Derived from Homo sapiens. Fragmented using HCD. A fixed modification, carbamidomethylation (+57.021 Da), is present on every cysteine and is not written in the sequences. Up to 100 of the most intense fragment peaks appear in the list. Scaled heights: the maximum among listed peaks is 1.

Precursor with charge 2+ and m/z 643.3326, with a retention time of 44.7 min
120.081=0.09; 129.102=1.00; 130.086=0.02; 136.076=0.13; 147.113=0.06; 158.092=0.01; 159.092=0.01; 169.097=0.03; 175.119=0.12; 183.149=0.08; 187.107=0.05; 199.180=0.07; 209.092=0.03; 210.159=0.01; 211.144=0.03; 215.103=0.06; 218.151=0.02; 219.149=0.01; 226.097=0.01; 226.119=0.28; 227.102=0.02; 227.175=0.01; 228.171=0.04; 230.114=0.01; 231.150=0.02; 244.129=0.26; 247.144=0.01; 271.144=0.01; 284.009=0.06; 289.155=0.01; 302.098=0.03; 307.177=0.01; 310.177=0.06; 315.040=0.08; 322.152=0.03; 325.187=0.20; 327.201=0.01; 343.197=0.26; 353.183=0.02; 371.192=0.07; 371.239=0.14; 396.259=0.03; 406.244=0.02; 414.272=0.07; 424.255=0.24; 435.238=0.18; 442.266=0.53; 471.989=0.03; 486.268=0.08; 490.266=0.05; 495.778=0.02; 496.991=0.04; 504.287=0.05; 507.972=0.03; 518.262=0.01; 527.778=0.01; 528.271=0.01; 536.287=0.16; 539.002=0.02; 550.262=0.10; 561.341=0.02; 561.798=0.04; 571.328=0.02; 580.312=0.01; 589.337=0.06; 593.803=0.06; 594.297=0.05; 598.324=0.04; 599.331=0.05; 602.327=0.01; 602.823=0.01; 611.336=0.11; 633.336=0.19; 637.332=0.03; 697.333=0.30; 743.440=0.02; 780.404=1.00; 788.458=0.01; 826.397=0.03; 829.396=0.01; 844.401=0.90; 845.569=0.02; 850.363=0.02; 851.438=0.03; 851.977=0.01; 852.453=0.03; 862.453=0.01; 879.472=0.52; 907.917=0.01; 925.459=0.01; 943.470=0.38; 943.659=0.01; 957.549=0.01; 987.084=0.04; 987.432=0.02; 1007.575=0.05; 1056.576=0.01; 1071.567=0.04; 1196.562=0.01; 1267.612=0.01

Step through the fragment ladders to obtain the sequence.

The precursor at m/z 643.3326 with charge 2+ has a neutral mass of 1284.651 Da.

Here is the y series, read from the C-terminus and starting from water plus a proton (19.018):
y1 175.119: +156.101 = R
y2 322.152: +147.033 = M(+15.99)
y3 435.238: +113.086 = L/I
y4 550.262: +115.024 = D
y5 697.333: +147.071 = F
y6 844.401: +147.068 = F
y7 943.470: +99.069 = V
y8 1071.567: +128.097 = K
How far from the last y ion to MH+? 214.09 = a gap that could be D + V

With a proton (1.007) as the starting point, the b ladder from the N-terminus reads:
b2 215.103: +214.096 = a gap that could be D + V
b3 343.197: +128.094 = K
b4 442.266: +99.069 = V
b5 589.337: +147.071 = F

From these steps alone: {214.096}KVFFDLM(ox)R. Leu and Ile weigh the same, so both are written L.

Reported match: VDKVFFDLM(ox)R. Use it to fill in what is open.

214.096 Da is VD, whose residues add up to 214.095.
Total: 1284.654 Da calculated, 1284.651 Da from the precursor.

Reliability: 0.99
Fragment matches: {"y6-CH4SO+": 780.404, "y6+": 844.401, "b4+": 442.266, "y7-CH4SO+": 879.472, "y7+": 943.470, "y5+": 697.333, "DK internal": 244.129, "b3+": 343.197, "b4-H2O+": 424.255, "b3-H2O+": 325.187, "y5-CH4SO+": 633.336, "y3+": 435.238, "y8++": 536.287, "y3-CH4SO+": 371.239, "y1+": 175.119, "precursor-CH4SO++": 611.336, "y4+": 550.262, "imm. F": 120.081, "y4-CH4SO+": 486.268, "a4+": 414.272, "b2+": 215.103, "b5+": 589.337, "y9++": 593.803, "y8-CH4SO++": 504.287, "a2+": 187.107, "DKVF internal": 490.266, "y8+": 1071.567, "KV internal": 228.171, "y9-CH4SO++": 561.798, "y6-H2O+": 826.397, "y2+": 322.152, "a5+": 561.341, "b5-H2O+": 571.328, "y8-NH3++": 527.778, "VF-CO internal": 219.149, "y7-H2O+": 925.459, "y1-NH3+": 158.092, "VF internal": 247.144}